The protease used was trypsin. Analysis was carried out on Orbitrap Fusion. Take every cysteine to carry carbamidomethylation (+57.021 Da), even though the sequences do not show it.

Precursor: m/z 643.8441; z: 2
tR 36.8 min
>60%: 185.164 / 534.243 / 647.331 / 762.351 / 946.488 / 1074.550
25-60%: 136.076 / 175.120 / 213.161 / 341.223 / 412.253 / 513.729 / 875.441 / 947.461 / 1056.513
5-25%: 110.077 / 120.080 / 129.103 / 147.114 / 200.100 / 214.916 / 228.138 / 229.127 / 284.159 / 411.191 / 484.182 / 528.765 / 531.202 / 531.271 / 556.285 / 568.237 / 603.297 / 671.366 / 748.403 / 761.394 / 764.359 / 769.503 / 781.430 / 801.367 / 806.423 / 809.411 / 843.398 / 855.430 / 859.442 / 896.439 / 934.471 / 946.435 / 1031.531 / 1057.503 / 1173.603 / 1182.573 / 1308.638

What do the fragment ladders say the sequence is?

The precursor's neutral mass is 1285.674 Da, given m/z 643.8441 and charge 2+.

y series from the C-terminal end, starting value H2O + H+ (19.018):
y1 175.120: +156.102 = R
y(n) 534.243: +359.123 = an unresolved gap
y(n) 647.331: +113.088 = L/I
y(n) 762.351: +115.020 = D
y(n) 875.441: +113.090 = L/I
y(n) 946.488: +71.047 = A
y(n) 1074.550: +128.062 = Q
y(n) 1173.603: +99.053 = V
From the end of the y ladder to the whole peptide (MH+): 113.08 = L/I

The b-ion series, read from the N-terminus, with a start of 1.007 (one proton):
b2 213.161: +212.154 = a gap that may be L/I + V (this step gives no order)
b3 341.223: +128.062 = Q
b4 412.253: +71.030 = A

What the steps support is LVQALDL{359.123}R; they leave the rest open. L stands for leucine or isoleucine, which have the same mass.

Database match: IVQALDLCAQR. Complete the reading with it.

C[Carbamidomethyl]AQ weighs 359.126, for the gap of 359.123.
Calculated mass 1285.681 Da; observed 1285.674 Da.

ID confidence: 0.99
Fragment annotation: 175.12 y1, 534.24 y4, 647.33 y5, 762.35 y6, 875.44 y7, 946.49 y8, 1074.55 y9, 1173.60 y10, 213.16 b2, 341.22 b3, 412.25 b4, 1056.51 y9-H2O, 1057.50 y9-NH3, 528.77 y9-H2O(2+), 896.44 b8-NH3, 185.16 a2